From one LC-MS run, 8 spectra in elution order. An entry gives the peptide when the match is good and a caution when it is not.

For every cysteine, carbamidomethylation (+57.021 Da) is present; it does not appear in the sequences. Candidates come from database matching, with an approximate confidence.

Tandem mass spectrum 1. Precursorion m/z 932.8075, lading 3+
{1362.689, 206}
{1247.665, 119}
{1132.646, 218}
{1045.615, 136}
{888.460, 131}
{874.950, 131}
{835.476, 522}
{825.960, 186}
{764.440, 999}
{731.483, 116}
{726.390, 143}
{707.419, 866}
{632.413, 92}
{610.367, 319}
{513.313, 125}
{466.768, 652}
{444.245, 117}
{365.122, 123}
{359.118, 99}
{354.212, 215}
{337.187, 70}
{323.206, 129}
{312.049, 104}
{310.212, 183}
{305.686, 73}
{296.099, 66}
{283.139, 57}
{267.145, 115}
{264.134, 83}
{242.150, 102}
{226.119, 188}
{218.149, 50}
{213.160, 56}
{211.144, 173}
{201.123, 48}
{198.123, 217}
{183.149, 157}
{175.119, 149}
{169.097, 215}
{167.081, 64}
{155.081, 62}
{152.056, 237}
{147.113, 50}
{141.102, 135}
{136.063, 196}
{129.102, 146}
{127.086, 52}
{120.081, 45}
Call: S[Phospho]KS[Phospho]PPKVPIVIQDDSLPAGPPPQIR
Assignment confidence: 99%
Modifications: phosphorylation on S1 and phosphorylation on S3
Molecular formula: C119H200N32O41P2
Share of listed intensity explained: 78%
Protein match: SUZ RNA-binding domain-containing (SZRD1, Q7Z422)
Measured neutral mass: 2795.401 Da
Peak annotations:
{1362.689, 206} y13
{1247.665, 119} y12
{1132.646, 218} y11
{1045.615, 136} y10
{888.460, 131} ?
{874.950, 131} ?
{835.476, 522} y8
{825.960, 186} ?
{764.440, 999} y7
{731.483, 116} ?
{726.390, 143} b13-98^2
{707.419, 866} y6
{632.413, 92} PPKVPI internal
{610.367, 319} y5
{513.313, 125} y4
{466.768, 652} y9^2
{444.245, 117} ?
{365.122, 123} b3-98
{359.118, 99} QDD internal
{354.212, 215} y6^2
{337.187, 70} ?
{323.206, 129} PPK internal
{312.049, 104} ?
{310.212, 183} VPI internal
{305.686, 73} y5^2
{296.099, 66} b2
{283.139, 57} ?
{267.145, 115} ?
{264.134, 83} ?
{242.150, 102} IQ internal
{226.119, 188} PQ internal
{218.149, 50} ?
{213.160, 56} IV internal
{211.144, 173} PI internal
{201.123, 48} SL internal
{198.123, 217} b2-98
{183.149, 157} PI-28 internal
{175.119, 149} y1
{169.097, 215} PA internal
{167.081, 64} ?
{155.081, 62} GP internal
{152.056, 237} ?
{147.113, 50} ?
{141.102, 135} PA-28 internal
{136.063, 196} ?
{129.102, 146} ?
{127.086, 52} GP-28 internal
{120.081, 45} ?

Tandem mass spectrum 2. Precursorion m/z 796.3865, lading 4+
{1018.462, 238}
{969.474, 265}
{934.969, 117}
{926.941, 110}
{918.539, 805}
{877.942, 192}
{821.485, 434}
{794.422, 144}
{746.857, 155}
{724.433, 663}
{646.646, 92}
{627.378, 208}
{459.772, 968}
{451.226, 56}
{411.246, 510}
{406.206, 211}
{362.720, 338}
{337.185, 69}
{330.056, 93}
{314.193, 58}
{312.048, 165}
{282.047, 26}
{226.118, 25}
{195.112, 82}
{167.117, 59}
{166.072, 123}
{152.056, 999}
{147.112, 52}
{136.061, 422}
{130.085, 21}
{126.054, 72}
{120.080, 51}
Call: NS[Phospho]PGLGSLVS[Phospho]PHGPHMPPAASIPPPPGLGGVK
Assignment confidence: 30%
Not ruled out: NS[Phospho]PGLGSLVSPHGPHMPPAAS[Phospho]IPPPPGLGGVK (10%); NS[Phospho]PGLGS[Phospho]LVSPHGPHMPPAASIPPPPGLGGVK (5%)
Measured neutral mass: 3181.517 Da
Peak annotations (top candidate):
{1018.462, 238} ?
{969.474, 265} ?
{934.969, 117} ?
{926.941, 110} ?
{918.539, 805} y10
{877.942, 192} ?
{821.485, 434} y9
{794.422, 144} ?
{746.857, 155} ?
{724.433, 663} y8
{646.646, 92} ?
{627.378, 208} y7
{459.772, 968} y10^2
{451.226, 56} b5-98
{411.246, 510} y9^2
{406.206, 211} ?
{362.720, 338} y8^2
{337.185, 69} PPAA internal
{330.056, 93} ?
{314.193, 58} y7^2
{312.048, 165} ?
{282.047, 26} b2
{226.118, 25} ?
{195.112, 82} PP internal
{167.117, 59} PP-28 internal
{166.072, 123} ?
{152.056, 999} ?
{147.112, 52} y1
{136.061, 422} ?
{130.085, 21} y1-17
{126.054, 72} ?
{120.080, 51} ?

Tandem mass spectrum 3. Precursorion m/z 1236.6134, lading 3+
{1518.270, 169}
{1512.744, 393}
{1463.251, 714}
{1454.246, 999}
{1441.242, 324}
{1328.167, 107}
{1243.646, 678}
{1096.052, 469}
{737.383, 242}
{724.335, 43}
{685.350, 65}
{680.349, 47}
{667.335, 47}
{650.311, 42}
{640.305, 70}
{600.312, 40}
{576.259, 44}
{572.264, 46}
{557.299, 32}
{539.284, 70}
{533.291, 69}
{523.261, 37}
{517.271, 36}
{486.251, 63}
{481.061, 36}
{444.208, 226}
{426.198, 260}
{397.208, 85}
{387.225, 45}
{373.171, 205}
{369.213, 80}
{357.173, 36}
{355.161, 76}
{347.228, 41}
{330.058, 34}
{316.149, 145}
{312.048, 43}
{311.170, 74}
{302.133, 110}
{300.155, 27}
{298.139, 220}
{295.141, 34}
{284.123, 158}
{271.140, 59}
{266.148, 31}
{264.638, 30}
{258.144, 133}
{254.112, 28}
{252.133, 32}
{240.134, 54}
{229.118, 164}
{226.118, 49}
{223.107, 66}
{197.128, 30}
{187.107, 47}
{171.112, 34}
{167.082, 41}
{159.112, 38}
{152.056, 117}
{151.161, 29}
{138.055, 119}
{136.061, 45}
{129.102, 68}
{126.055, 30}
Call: IDSVAAQPTATS[Phospho]PVVYTRPAISSFSSSGIGFGESLK
Assignment confidence: 70%
Not ruled out: IDSVAAQPT[Phospho]ATSPVVYTRPAISSFSSSGIGFGESLK (10%); IDSVAAQPTAT[Phospho]SPVVYTRPAISSFSSSGIGFGESLK (5%)
Protein match: Nuclear pore complex protein Nup153 (NUP153, P49790)
Measured neutral mass: 3706.818 Da
Peak annotations (top candidate):
{1518.270, 169} ?
{1512.744, 393} ?
{1463.251, 714} y29-98^2
{1454.246, 999} ?
{1441.242, 324} ?
{1328.167, 107} ?
{1243.646, 678} y24^2
{1096.052, 469} y21^2
{737.383, 242} y7
{724.335, 43} ?
{685.350, 65} b7
{680.349, 47} ?
{667.335, 47} b7-18
{650.311, 42} ?
{640.305, 70} ?
{600.312, 40} ?
{576.259, 44} ?
{572.264, 46} ?
{557.299, 32} ?
{539.284, 70} b6-18
{533.291, 69} y5
{523.261, 37} ?
{517.271, 36} ?
{486.251, 63} b5
{481.061, 36} ?
{444.208, 226} ?
{426.198, 260} ?
{397.208, 85} b4-18
{387.225, 45} ?
{373.171, 205} DSVA internal
{369.213, 80} PAIS internal
{357.173, 36} ?
{355.161, 76} ?
{347.228, 41} y3
{330.058, 34} ?
{316.149, 145} b3
{312.048, 43} ?
{311.170, 74} ?
{302.133, 110} DSV internal
{300.155, 27} ?
{298.139, 220} b3-18
{295.141, 34} ?
{284.123, 158} DSV-18 internal
{271.140, 59} AAQ internal
{266.148, 31} ?
{264.638, 30} ?
{258.144, 133} y5-18^2
{254.112, 28} ?
{252.133, 32} ?
{240.134, 54} ?
{229.118, 164} b2
{226.118, 49} QP internal
{223.107, 66} ?
{197.128, 30} PV internal
{187.107, 47} SV internal
{171.112, 34} VA internal
{167.082, 41} ?
{159.112, 38} SV-28 internal
{152.056, 117} ?
{151.161, 29} ?
{138.055, 119} ?
{136.061, 45} ?
{129.102, 68} y1-18
{126.055, 30} ?

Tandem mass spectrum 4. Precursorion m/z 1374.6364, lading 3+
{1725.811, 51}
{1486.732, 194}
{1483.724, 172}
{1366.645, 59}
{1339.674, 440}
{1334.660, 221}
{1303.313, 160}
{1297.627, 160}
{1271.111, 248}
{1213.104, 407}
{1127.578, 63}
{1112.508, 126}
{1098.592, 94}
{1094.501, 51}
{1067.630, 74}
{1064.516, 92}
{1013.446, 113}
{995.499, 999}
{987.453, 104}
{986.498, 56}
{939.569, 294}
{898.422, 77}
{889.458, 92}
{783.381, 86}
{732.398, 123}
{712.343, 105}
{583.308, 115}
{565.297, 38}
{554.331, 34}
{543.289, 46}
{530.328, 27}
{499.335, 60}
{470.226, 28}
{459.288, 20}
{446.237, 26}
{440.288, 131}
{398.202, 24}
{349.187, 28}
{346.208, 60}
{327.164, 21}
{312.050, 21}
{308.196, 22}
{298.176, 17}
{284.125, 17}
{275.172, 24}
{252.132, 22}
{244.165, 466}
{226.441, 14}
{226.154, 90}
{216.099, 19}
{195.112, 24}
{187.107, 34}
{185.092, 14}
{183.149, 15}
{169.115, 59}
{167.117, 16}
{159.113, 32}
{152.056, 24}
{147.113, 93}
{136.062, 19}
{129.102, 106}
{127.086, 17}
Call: SVVS[Phospho]DLEADDVKGSVPLSSS[Phospho]PPATHFPDETEITNPVPK
Assignment confidence: 50%
Not ruled out: SVVS[Phospho]DLEADDVKGSVPLS[Phospho]SSPPATHFPDETEITNPVPK (15%); SVVS[Phospho]DLEADDVKGSVPLSS[Phospho]SPPATHFPDETEITNPVPK (10%); S[Phospho]VVSDLEADDVKGSVPLSSS[Phospho]PPATHFPDETEITNPVPK (10%)
Protein match: DNA topoisomerase 2-alpha (TOP2A, P11388)
Measured neutral mass: 4120.887 Da
Peak annotations (top candidate):
{1725.811, 51} ?
{1486.732, 194} y13
{1483.724, 172} b15-98
{1366.645, 59} ?
{1339.674, 440} y12
{1334.660, 221} ?
{1303.313, 160} ?
{1297.627, 160} b13-98
{1271.111, 248} y23^2
{1213.104, 407} ?
{1127.578, 63} ?
{1112.508, 126} b11-98
{1098.592, 94} ?
{1094.501, 51} ?
{1067.630, 74} ?
{1064.516, 92} ?
{1013.446, 113} b10-98
{995.499, 999} y18^2
{987.453, 104} ?
{986.498, 56} y18-18^2
{939.569, 294} ?
{898.422, 77} b9-98
{889.458, 92} ?
{783.381, 86} b8-98
{732.398, 123} ?
{712.343, 105} b7-98
{583.308, 115} b6-98
{565.297, 38} ?
{554.331, 34} y5
{543.289, 46} ?
{530.328, 27} ?
{499.335, 60} ?
{470.226, 28} b5-98
{459.288, 20} ?
{446.237, 26} ?
{440.288, 131} y4
{398.202, 24} ?
{349.187, 28} ?
{346.208, 60} ?
{327.164, 21} ?
{312.050, 21} ?
{308.196, 22} ?
{298.176, 17} PLS internal
{284.125, 17} ?
{275.172, 24} ?
{252.132, 22} ?
{244.165, 466} y2
{226.441, 14} ?
{226.154, 90} y2-18
{216.099, 19} TN internal
{195.112, 24} PP internal
{187.107, 34} b2
{185.092, 14} ?
{183.149, 15} ?
{169.115, 59} ?
{167.117, 16} PP-28 internal
{159.113, 32} a2
{152.056, 24} ?
{147.113, 93} y1
{136.062, 19} ?
{129.102, 106} y1-18
{127.086, 17} ?

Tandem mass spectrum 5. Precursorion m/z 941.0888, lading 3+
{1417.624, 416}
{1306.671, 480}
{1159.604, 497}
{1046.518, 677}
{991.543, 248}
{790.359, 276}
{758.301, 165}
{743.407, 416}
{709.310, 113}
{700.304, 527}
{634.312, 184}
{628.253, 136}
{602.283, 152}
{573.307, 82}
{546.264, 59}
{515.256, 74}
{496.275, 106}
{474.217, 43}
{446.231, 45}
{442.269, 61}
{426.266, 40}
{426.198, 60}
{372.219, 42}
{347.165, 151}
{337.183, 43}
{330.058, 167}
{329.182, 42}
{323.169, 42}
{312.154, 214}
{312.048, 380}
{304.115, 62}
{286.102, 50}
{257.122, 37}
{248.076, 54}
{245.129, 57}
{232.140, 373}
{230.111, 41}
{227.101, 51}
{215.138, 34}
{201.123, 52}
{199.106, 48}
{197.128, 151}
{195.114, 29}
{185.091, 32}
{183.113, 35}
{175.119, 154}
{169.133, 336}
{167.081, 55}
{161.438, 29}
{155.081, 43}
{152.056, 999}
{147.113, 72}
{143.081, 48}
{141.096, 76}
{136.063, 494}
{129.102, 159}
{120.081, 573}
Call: KAELMGISTDIFPVDNSDTSSS[Phospho]VDGR
Assignment confidence: 85%
Not ruled out: KAELMGISTDIFPVDNSDTSS[Phospho]SVDGR (10%)
Modifications: phosphorylation on S22
Molecular formula: C114H186N31O48PS
Share of listed intensity explained: 56%
Protein match: PHD finger protein 14 (PHF14, O94880)
Measured neutral mass: 2820.245 Da
Peak annotations (top candidate):
{1417.624, 416} y14-98
{1306.671, 480} b12
{1159.604, 497} b11
{1046.518, 677} b10
{991.543, 248} ?
{790.359, 276} ?
{758.301, 165} y14^2
{743.407, 416} b7
{709.310, 113} y14-98^2
{700.304, 527} ?
{634.312, 184} ?
{628.253, 136} PVDNSD internal
{602.283, 152} y6-98
{573.307, 82} b5
{546.264, 59} ?
{515.256, 74} y5-98
{496.275, 106} ?
{474.217, 43} ?
{446.231, 45} y4
{442.269, 61} b4
{426.266, 40} ?
{426.198, 60} PVDN internal
{372.219, 42} ?
{347.165, 151} y3
{337.183, 43} ?
{330.058, 167} ?
{329.182, 42} b3
{323.169, 42} ?
{312.154, 214} b3-17
{312.048, 380} ?
{304.115, 62} STD internal
{286.102, 50} STD-18 internal
{257.122, 37} ?
{248.076, 54} ?
{245.129, 57} FP internal
{232.140, 373} y2
{230.111, 41} ?
{227.101, 51} ?
{215.138, 34} ?
{201.123, 52} IS internal
{199.106, 48} ?
{197.128, 151} PV internal
{195.114, 29} ?
{185.091, 32} ?
{183.113, 35} b2-17
{175.119, 154} y1
{169.133, 336} PV-28 internal
{167.081, 55} ?
{161.438, 29} ?
{155.081, 43} ?
{152.056, 999} ?
{147.113, 72} ?
{143.081, 48} ?
{141.096, 76} ?
{136.063, 494} ?
{129.102, 159} ?
{120.081, 573} F immonium

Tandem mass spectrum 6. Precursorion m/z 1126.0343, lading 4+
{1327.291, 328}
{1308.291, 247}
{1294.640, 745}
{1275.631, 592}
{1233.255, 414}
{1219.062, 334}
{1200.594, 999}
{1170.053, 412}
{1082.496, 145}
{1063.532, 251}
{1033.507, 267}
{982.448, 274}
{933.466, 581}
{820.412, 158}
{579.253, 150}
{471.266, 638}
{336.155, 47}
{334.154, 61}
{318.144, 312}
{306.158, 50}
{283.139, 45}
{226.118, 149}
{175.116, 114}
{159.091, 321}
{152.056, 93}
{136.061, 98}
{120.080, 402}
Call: STFWGPQPWEGRPPATGLVSWAEPEQRPEASVQFGS[Phospho]PQAR
Assignment confidence: 85%
Modifications: phosphorylation on S36
Molecular formula: C200H291N56O62P
Share of listed intensity explained: 66%
Protein match: Transmembrane protein C16orf54 (C16orf54, Q6UWD8)
Measured neutral mass: 4500.108 Da
Peak annotations:
{1327.291, 328} y36^3
{1308.291, 247} y35^3
{1294.640, 745} ?
{1275.631, 592} ?
{1233.255, 414} y33^3
{1219.062, 334} y21^2
{1200.594, 999} ?
{1170.053, 412} y21-98^2
{1082.496, 145} y19^2
{1063.532, 251} ?
{1033.507, 267} y19-98^2
{982.448, 274} y17^2
{933.466, 581} y17-98^2
{820.412, 158} y15-98^2
{579.253, 150} b5
{471.266, 638} y4
{336.155, 47} b3
{334.154, 61} FW internal
{318.144, 312} b3-18
{306.158, 50} FW-28 internal
{283.139, 45} GPQ internal
{226.118, 149} PQ internal
{175.116, 114} y1
{159.091, 321} W immonium
{152.056, 93} ?
{136.061, 98} ?
{120.080, 402} F immonium

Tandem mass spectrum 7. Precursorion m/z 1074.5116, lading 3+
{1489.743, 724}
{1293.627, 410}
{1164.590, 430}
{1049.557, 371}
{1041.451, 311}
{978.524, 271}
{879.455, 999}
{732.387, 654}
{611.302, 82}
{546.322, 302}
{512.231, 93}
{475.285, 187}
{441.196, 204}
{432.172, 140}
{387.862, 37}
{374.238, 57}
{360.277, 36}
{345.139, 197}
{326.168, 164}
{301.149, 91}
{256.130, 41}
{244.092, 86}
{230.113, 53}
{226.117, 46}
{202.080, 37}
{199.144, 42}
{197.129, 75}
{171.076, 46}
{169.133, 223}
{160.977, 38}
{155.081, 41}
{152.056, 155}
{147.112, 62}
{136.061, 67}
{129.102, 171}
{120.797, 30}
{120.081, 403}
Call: KSSTGS[Phospho]ISNVLFSTQDPVEDAVFGEATNLK
Assignment confidence: 20%
Not ruled out: KSS[Phospho]TGSISNVLFSTQDPVEDAVFGEATNLK (20%); KSSTGSIS[Phospho]NVLFSTQDPVEDAVFGEATNLK (20%); KS[Phospho]STGSISNVLFSTQDPVEDAVFGEATNLK (20%)
Measured neutral mass: 3220.513 Da
Peak annotations (top candidate):
{1489.743, 724} y14
{1293.627, 410} y12
{1164.590, 430} y11
{1049.557, 371} y10
{1041.451, 311} b10
{978.524, 271} y9
{879.455, 999} y8
{732.387, 654} y7
{611.302, 82} PVEDAV internal
{546.322, 302} y5
{512.231, 93} b10-18^2
{475.285, 187} y4
{441.196, 204} DPVE internal
{432.172, 140} STQD internal
{387.862, 37} ?
{374.238, 57} y3
{360.277, 36} ?
{345.139, 197} TQD internal
{326.168, 164} PVE internal
{301.149, 91} SNV internal
{256.130, 41} ?
{244.092, 86} QD internal
{230.113, 53} TQ internal
{226.117, 46} ?
{202.080, 37} SN internal
{199.144, 42} ?
{197.129, 75} PV internal
{171.076, 46} ?
{169.133, 223} PV-28 internal
{160.977, 38} ?
{155.081, 41} ?
{152.056, 155} ?
{147.112, 62} y1
{136.061, 67} ?
{129.102, 171} y1-18
{120.797, 30} ?
{120.081, 403} F immonium

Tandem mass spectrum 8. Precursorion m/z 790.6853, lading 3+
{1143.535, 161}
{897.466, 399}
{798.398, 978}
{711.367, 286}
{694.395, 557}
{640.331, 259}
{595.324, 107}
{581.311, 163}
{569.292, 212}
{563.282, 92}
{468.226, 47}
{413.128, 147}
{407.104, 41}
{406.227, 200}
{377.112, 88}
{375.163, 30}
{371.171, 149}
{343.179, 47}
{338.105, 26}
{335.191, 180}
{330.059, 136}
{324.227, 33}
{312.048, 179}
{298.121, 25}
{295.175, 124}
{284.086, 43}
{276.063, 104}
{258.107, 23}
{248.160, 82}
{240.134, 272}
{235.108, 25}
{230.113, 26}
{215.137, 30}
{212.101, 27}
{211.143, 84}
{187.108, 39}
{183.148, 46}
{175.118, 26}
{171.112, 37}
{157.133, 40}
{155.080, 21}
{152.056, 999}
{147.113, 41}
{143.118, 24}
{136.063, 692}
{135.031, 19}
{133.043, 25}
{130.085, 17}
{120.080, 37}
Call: VAS[Phospho]MPLISSTCDMVSAAYASTK
Assignment confidence: 98%
Modifications: phosphorylation on S3
Molecular formula: C96H161N24O37PS3
Share of listed intensity explained: 62%
Protein match: Perilipin-3 (PLIN3, O60664)
Measured neutral mass: 2369.034 Da
Peak annotations:
{1143.535, 161} y11
{897.466, 399} y9
{798.398, 978} y8
{711.367, 286} y7
{694.395, 557} b7-98
{640.331, 259} y6
{595.324, 107} ?
{581.311, 163} b6-98
{569.292, 212} y5
{563.282, 92} ?
{468.226, 47} b5-98
{413.128, 147} ?
{407.104, 41} CDM internal
{406.227, 200} y4
{377.112, 88} TCD internal
{375.163, 30} ?
{371.171, 149} b4-98
{343.179, 47} ?
{338.105, 26} ?
{335.191, 180} y3
{330.059, 136} ?
{324.227, 33} PLI internal
{312.048, 179} ?
{298.121, 25} ?
{295.175, 124} ?
{284.086, 43} ?
{276.063, 104} CD internal
{258.107, 23} ?
{248.160, 82} y2
{240.134, 272} b3-98
{235.108, 25} AY internal
{230.113, 26} SAA internal
{215.137, 30} ?
{212.101, 27} SAA-18 internal
{211.143, 84} PL internal
{187.108, 39} VS internal
{183.148, 46} PL-28 internal
{175.118, 26} ?
{171.112, 37} b2
{157.133, 40} ?
{155.080, 21} ?
{152.056, 999} ?
{147.113, 41} y1
{143.118, 24} a2
{136.063, 692} ?
{135.031, 19} ?
{133.043, 25} C(cam) immonium
{130.085, 17} y1-17
{120.080, 37} ?

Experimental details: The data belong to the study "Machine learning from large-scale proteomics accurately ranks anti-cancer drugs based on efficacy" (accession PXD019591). The sample analysed here came from Homo sapiens. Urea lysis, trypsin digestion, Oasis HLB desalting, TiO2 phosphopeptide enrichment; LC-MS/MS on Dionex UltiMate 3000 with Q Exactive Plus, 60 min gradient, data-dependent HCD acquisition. Proteins were subjected to digestion with trypsin. Tandem mass spectra were obtained on Q Exactive Plus.